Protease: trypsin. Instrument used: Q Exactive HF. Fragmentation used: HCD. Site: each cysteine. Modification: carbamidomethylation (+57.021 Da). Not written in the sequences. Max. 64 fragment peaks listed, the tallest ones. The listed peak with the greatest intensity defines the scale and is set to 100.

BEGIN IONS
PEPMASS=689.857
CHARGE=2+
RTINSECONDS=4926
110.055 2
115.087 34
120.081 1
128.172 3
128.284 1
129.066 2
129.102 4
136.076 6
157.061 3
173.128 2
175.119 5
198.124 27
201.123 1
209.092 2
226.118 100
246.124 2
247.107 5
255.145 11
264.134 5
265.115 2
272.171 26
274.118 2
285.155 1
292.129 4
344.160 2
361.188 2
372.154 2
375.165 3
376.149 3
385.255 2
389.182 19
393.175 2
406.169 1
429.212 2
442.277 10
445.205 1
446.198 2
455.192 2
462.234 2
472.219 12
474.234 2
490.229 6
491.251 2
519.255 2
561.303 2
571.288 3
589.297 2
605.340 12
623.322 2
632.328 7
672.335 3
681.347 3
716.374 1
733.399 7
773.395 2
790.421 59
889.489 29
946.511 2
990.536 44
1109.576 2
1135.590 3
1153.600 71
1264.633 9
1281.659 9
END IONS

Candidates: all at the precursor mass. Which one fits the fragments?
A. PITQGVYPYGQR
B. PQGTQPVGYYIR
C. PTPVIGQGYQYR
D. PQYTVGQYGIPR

D fits best. b and y ions with a match: 2 for A, 4 for B, 2 for C and 15 for D.

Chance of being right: 99%
Fragment ions: 136.076 imm Y, 173.128 internal TV-CO, 175.119 y1, 198.124 a2, 201.123 internal TV, 209.092 b2-NH3, 226.118 b2, 255.145 y2-NH3, 264.134 internal QY-CO, 272.171 y2, 285.155 internal VGQ, 292.129 internal QY, 361.188 a3, 372.154 b3-NH3, 375.165 internal QYT-H2O, 385.255 y3, 389.182 b3, 393.175 internal QYT, 406.169 internal GQYG, 442.277 y4, 462.234 a4, 472.219 b4-H2O, 490.229 b4, 561.303 a5, 571.288 b5-H2O, 589.297 b5, 605.340 y5, 632.328 y11-H2O++, 681.347 precursor-NH3++, 716.374 y6-NH3, 733.399 y6, 773.395 y7-NH3, 790.421 y7, 889.489 y8, 990.536 y9, 1135.590 y10-H2O, 1153.600 y10, 1264.633 y11-NH3, 1281.659 y11